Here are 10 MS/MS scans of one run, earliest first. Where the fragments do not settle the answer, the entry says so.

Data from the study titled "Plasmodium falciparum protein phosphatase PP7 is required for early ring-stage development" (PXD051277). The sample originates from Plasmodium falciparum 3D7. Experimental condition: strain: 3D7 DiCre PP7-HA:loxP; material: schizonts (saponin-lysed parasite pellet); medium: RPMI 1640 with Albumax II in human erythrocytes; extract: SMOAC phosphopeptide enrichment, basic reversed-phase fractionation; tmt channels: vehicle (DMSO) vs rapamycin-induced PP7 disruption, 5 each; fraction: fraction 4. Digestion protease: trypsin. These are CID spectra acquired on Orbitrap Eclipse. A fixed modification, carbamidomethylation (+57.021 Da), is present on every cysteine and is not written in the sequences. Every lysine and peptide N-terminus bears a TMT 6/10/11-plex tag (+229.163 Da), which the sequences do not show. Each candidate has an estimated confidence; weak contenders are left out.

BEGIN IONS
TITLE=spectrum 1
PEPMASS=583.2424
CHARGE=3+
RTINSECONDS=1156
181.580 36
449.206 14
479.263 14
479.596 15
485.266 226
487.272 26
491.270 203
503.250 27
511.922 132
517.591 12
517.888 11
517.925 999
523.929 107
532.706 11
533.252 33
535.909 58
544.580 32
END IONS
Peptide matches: {"S(+79.97)TSVS(+79.97)NS(+79.97)ERRR": "low, 40%", "STS(+79.97)VS(+79.97)NS(+79.97)ERRR": "very low, 35%", "ST(+79.97)SVS(+79.97)NS(+79.97)ERRR": "very low, 15%"}
The site of the modification is ambiguous.
Precursor neutral mass: 1746.705 Da
Fragment ions for the first candidate: 449.206: y6^2+, 487.272: b3-H3PO4, 532.706: y7^2+, 533.252: y8-H3PO4^2+

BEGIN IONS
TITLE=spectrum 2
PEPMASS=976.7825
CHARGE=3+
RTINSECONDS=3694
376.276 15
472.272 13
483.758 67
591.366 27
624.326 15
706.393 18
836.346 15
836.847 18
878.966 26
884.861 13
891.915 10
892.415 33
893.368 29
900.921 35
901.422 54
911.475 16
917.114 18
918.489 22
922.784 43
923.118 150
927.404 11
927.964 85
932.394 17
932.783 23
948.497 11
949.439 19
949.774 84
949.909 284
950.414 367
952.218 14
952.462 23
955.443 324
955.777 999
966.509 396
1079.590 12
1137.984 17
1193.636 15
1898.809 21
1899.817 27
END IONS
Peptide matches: {"QNSM(+15.99)IYNNDS(+79.97)QDNIPYDNTK": "very low, 35%", "QNS(+79.97)M(+15.99)IYNNDSQDNIPYDNTK": "very low, 30%", "QNSM(+15.99)IY(+79.97)NNDSQDNIPYDNTK": "very low, 15%"}
The site of the modification is ambiguous.
Precursor neutral mass: 2927.326 Da
Fragment ions for the first candidate: 376.276: y1, 472.272: b2, 483.758: y6^2+, 591.366: y3, 706.393: y4, 918.489: b6-CH4SO, 948.497: y6-H2O, 955.443: p-CH4SO^3+, 955.777: p-CH4SO^3+ M+1, 966.509: y6, 1079.590: y7, 1193.636: y8, 1898.809: b14-CH4SO, 1899.817: b14-CH4SO M+1

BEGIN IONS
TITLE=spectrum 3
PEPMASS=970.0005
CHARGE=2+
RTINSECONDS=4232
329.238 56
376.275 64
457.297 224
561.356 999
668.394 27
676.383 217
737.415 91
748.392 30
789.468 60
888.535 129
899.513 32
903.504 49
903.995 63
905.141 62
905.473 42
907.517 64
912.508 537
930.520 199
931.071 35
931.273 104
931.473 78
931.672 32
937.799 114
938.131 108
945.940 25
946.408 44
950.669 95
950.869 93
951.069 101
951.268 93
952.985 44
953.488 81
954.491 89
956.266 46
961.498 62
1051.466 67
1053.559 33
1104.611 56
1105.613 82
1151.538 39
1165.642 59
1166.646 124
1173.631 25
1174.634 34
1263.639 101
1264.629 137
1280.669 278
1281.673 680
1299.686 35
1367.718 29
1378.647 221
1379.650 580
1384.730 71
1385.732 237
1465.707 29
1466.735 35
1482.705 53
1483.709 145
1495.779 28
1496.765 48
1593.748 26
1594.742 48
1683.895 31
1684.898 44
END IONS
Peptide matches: {"VQPNS(+79.97)TDVLN(+0.98)GQK": "medium, 75%"}
Precursor neutral mass: 1937.986 Da
Fragment ions: 329.238: b1, 376.275: y1, 457.297: b2, 561.356: y3, 668.394: b4, 676.383: y4, 737.415: b5-H3PO4, 789.468: y5, 888.535: y6, 953.488: b7-H3PO4, 954.491: b7-H3PO4 M+1, 1051.466: b7, 1104.611: y8, 1165.642: b9-H3PO4, 1173.631: y9-H3PO4, 1174.634: y9-H3PO4 M+1, 1280.669: b10-H3PO4, 1378.647: b10, 1384.730: y11-H3PO4, 1482.705: y11, 1593.748: y12-NH3, 1594.742: y12-NH3 M+1

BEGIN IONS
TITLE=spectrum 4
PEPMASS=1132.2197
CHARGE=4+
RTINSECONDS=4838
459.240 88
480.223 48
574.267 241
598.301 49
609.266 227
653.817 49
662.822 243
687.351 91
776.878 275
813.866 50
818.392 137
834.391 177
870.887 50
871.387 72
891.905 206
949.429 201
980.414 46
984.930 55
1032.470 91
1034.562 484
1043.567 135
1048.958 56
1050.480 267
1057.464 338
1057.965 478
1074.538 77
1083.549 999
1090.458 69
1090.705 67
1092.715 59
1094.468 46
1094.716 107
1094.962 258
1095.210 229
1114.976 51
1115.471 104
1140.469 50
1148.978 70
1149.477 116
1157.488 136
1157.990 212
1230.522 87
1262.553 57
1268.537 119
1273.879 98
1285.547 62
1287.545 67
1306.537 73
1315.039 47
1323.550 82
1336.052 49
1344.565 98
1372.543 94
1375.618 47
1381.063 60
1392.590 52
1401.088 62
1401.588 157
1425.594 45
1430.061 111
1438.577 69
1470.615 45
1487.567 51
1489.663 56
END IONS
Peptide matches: {"NDDIMMTPNNNHNNNTEDFS(+79.97)DDDLDEKNDEMSSR at M+1": "fairly high, 95%"}
Elemental formula: C171[13C]8H277N50[15N]2O77PS3 | Explained intensity: 52% | Precursor neutral mass: 4524.850 Da (M+1 peak)
Fragment ions: 459.240: b2, 480.223: y4, 574.267: b3, 598.301: y8^2+, 609.266: y5, 653.817: y9-H2O^2+, 662.822: y9^2+, 687.351: b4, 776.878: y11^2+, 813.866: b12^2+, 818.392: b5, 834.391: y12^2+, 870.887: b13^2+, 871.387: b13^2+ M+1, 891.905: y13^2+, 949.429: b6, 984.930: b15^2+, 1032.470: b7-H2O, 1050.480: b7, 1057.464: y16-H3PO4^2+, 1057.965: y16-H3PO4^2+ M+1, 1114.976: y17-H3PO4^2+, 1115.471: y17-H3PO4^2+ M+1, 1148.978: b18-NH3^2+, 1149.477: b18-NH3^2+ M+1, 1157.488: b18^2+, 1157.990: b18^2+ M+1, 1375.618: b10, 1401.088: y22-H3PO4^2+, 1401.588: y22-H3PO4^2+ M+1, 1489.663: b11

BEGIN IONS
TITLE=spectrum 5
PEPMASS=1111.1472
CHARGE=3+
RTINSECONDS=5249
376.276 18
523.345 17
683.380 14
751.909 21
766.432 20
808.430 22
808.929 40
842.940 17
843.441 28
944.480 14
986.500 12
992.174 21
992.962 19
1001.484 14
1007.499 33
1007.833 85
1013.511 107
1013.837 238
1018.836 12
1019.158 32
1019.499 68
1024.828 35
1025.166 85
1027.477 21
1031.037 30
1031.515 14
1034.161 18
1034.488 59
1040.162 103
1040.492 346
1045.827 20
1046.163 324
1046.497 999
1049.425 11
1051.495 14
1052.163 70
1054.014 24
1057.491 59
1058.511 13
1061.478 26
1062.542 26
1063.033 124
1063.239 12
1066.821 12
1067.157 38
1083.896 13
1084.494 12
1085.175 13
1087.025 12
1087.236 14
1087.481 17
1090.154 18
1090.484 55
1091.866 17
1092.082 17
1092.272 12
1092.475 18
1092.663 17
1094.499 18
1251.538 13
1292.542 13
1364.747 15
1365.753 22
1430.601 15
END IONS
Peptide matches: {"KEEYENIHNS(+79.97)SNS(+79.97)TM(+15.99)S(+79.97)NEFK": "very low, 20%", "KEEYENIHNS(+79.97)S(+79.97)NSTM(+15.99)S(+79.97)NEFK": "very low, 15%", "KEEYENIHNS(+79.97)S(+79.97)NS(+79.97)TM(+15.99)SNEFK": "very low, 10%", "KEEYENIHNS(+79.97)SNST(+79.97)M(+15.99)S(+79.97)NEFK": "very low, 10%"}
The site of the modification is ambiguous.
Precursor neutral mass: 3330.420 Da
Fragment ions for the first candidate: 376.276: y1, 523.345: y2, 766.432: y4, 808.430: b9^2+, 808.929: b9^2+ M+1, 842.940: b10-H3PO4^2+, 843.441: b10-H3PO4^2+ M+1, 1364.747: b7, 1365.753: b7 M+1

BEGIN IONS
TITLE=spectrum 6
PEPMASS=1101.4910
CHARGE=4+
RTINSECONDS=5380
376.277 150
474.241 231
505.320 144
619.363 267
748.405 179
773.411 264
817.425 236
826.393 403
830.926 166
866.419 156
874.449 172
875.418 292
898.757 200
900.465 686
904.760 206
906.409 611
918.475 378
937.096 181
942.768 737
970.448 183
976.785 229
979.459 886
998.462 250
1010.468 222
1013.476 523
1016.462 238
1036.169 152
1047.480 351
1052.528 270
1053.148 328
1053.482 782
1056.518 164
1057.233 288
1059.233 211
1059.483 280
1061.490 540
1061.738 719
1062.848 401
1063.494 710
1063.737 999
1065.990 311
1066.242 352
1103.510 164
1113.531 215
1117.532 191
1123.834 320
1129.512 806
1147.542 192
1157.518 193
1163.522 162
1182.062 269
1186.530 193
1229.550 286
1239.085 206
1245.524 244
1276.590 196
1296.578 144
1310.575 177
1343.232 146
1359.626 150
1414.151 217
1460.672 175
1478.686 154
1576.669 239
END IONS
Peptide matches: {"EDNLYDCSNIRSDTIISHNFSDTTENDTS(+79.97)ENEK at M+1": "fairly high, 90%", "EDNLYDCSNIRSDTIISHNFSDTTENDT(+79.97)SENEK at M+1": "very low, 5%"}
The site of the modification is ambiguous.
Elemental formula: C172[13C]8H280N47[15N]2O75PS | Explained intensity: 45% | Precursor neutral mass: 4401.935 Da (M+1 peak)
Fragment ions for the first candidate: 376.277: y1, 474.241: b2, 505.320: y2, 619.363: y3, 748.405: y4, 817.425: y5-H3PO4, 826.393: b19^3+, 875.418: b20^3+, 906.409: b13^2+, 918.475: y6-H3PO4, 942.768: b22^3+, 979.459: b6, 1013.476: b15^2+, 1053.148: b25^3+, 1053.482: b25^3+ M+1, 1059.483: y25^3+, 1113.531: b17^2+, 1129.512: b27^3+, 1147.542: y8-H3PO4, 1182.062: b18^2+, 1239.085: b19^2+, 1245.524: y8, 1276.590: y9-H3PO4, 1478.686: y11-H3PO4, 1576.669: y11

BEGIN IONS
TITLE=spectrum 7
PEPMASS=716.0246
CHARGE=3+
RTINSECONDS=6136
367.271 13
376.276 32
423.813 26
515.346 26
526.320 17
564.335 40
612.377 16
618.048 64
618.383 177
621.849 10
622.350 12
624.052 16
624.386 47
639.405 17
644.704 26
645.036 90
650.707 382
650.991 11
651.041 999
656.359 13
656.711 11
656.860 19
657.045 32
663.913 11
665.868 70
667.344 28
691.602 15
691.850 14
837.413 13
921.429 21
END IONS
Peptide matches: {"NLS(+79.97)LS(+79.97)DNS(+79.97)LKK": "medium, 80%"}
Precursor neutral mass: 2145.052 Da
Fragment ions: 367.271: y2^2+, 376.276: y1, 423.813: y3^2+, 515.346: y5-H3PO4^2+, 526.320: b3-H3PO4, 564.335: y5^2+, 621.849: y6^2+, 622.350: y6^2+ M+1, 639.405: b4-H3PO4, 656.359: y7-H3PO4^2+, 656.860: y7-H3PO4^2+ M+1, 921.429: b6-H3PO4

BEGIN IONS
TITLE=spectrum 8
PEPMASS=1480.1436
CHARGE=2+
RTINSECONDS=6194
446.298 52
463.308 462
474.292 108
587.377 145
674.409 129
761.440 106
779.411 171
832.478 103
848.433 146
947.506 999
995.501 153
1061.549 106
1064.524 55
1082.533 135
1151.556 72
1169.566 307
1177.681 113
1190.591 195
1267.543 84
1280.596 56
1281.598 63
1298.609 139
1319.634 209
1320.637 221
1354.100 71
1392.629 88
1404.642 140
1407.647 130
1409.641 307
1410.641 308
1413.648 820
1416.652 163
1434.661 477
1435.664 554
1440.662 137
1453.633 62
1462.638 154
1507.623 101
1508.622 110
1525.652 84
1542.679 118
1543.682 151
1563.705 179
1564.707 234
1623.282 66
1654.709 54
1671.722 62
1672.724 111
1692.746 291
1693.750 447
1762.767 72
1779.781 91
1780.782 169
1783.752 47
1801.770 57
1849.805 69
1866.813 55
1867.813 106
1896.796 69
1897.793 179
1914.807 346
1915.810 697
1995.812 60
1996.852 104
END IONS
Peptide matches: {"PFLSSADNEEDEESSFS(+79.97)SNDSK": "fairly high, 95%"}
Elemental formula: C115[13C]8H186N27[15N]2O53P | Explained intensity: 73% | Precursor neutral mass: 2958.273 Da
Fragment ions: 446.298: a2, 463.308: y2, 474.292: b2, 587.377: b3, 674.409: b4, 761.440: b5, 779.411: y5, 832.478: b6, 848.433: y6-H3PO4, 947.506: b7, 995.501: y7-H3PO4, 1061.549: b8, 1082.533: y8-H3PO4, 1169.566: y9-H3PO4, 1190.591: b9, 1267.543: y9, 1298.609: y10-H3PO4, 1319.634: b10, 1320.637: b10 M+1, 1416.652: b11-H2O, 1434.661: b11, 1435.664: b11 M+1, 1507.623: y11-H2O, 1508.622: y11-H2O M+1, 1542.679: y12-H3PO4, 1543.682: y12-H3PO4 M+1, 1563.705: b12, 1564.707: b12 M+1, 1671.722: y13-H3PO4, 1672.724: y13-H3PO4 M+1, 1692.746: b13, 1693.750: b13 M+1, 1762.767: b14-NH3, 1779.781: b14, 1780.782: b14 M+1, 1866.813: b15, 1867.813: b15 M+1, 1914.807: y15-H3PO4, 1915.810: y15-H3PO4 M+1, 1996.852: b16-NH3

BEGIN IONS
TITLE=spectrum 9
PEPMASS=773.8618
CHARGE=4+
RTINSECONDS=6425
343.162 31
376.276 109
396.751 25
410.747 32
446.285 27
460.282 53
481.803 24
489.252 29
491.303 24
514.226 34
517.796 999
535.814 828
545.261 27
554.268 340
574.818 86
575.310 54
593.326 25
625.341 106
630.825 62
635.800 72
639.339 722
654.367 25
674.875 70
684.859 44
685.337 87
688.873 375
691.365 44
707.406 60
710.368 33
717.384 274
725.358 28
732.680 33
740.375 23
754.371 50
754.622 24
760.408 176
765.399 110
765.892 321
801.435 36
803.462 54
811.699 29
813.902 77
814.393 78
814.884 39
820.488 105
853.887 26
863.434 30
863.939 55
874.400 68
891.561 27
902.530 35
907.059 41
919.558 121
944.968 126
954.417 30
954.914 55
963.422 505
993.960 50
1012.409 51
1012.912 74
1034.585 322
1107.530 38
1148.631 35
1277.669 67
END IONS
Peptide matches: no peptide assigned
Precursor neutral mass: 3091.418 Da

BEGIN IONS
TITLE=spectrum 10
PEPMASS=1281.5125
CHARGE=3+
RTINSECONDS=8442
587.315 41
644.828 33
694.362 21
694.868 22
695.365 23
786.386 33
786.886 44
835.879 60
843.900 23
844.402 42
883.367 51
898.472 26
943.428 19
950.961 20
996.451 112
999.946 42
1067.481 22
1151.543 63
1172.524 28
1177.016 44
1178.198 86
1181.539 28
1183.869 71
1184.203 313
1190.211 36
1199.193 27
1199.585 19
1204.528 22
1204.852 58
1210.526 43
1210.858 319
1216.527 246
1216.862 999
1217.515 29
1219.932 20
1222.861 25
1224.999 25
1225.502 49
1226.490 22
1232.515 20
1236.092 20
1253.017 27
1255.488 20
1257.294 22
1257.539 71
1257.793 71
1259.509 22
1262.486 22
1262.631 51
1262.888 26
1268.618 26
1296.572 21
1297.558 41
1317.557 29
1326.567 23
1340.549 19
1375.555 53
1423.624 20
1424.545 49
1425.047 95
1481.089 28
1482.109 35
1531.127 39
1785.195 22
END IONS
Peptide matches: {"S(+79.97)EEEVIANDS(+79.97)S(+79.97)NTNVDS(+79.97)DVDEQRELLETR": "low, 45%", "S(+79.97)EEEVIANDS(+79.97)SNT(+79.97)NVDS(+79.97)DVDEQRELLETR": "very low, 25%", "S(+79.97)EEEVIANDSS(+79.97)NT(+79.97)NVDS(+79.97)DVDEQRELLETR": "very low, 15%"}
The site of the modification is ambiguous.
Precursor neutral mass: 3841.516 Da
Fragment ions for the first candidate: 587.315: y9^2+, 644.828: y10^2+, 694.362: y11^2+, 694.868: y11^2+ M+1, 695.365: y11^2+ M+2, 786.386: y13-H3PO4^2+, 786.886: y13-H3PO4^2+ M+1, 843.900: y14-H3PO4^2+, 844.402: y14-H3PO4^2+ M+1, 883.367: b5, 898.472: b6-H3PO4, 996.451: b6, 1067.481: b7, 1181.539: b8, 1224.999: y20-H3PO4^2+, 1225.502: y20-H3PO4^2+ M+1, 1296.572: b9